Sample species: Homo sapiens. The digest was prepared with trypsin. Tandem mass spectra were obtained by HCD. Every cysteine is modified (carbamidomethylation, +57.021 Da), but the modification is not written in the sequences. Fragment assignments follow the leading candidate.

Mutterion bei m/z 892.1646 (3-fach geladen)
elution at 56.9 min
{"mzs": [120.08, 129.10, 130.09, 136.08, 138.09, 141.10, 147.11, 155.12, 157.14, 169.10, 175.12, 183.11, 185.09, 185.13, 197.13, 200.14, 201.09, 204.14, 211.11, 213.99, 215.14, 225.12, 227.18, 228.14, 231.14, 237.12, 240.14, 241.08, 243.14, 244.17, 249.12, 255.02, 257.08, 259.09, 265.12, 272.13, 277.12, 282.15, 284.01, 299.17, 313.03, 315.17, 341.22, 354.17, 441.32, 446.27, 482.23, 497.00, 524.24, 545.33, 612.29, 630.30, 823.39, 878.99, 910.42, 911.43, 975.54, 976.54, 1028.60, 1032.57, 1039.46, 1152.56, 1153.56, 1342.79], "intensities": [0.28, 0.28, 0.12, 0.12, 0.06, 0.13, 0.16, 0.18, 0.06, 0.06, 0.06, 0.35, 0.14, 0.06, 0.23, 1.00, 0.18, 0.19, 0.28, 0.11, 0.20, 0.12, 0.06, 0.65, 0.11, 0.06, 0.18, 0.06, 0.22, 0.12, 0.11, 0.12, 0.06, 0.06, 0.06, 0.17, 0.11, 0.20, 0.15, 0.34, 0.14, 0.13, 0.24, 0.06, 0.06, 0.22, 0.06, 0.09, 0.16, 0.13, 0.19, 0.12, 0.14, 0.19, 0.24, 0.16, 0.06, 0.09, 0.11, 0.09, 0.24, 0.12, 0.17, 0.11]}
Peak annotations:
y_1 +K	147.11
y_2 +G	204.14
y_4 +LE	446.27
y_5 +V	545.33
y_17^2	975.54
b_2 +NL	228.14
b_3 +A	299.17
y_1-18	129.10
y_1-17	130.09
y_3-18	315.17
b_2-17	211.11
b_3-17	282.15
b_5-17	482.23
a_2	200.14
int AEA	272.13
int QIV	341.22
immonium Y	136.08
Possible identities:
* NLAEALLTYETLDAKEIQIVLEGK [good]
Formula: C120H200N28O40 | Share of listed intensity explained: 41%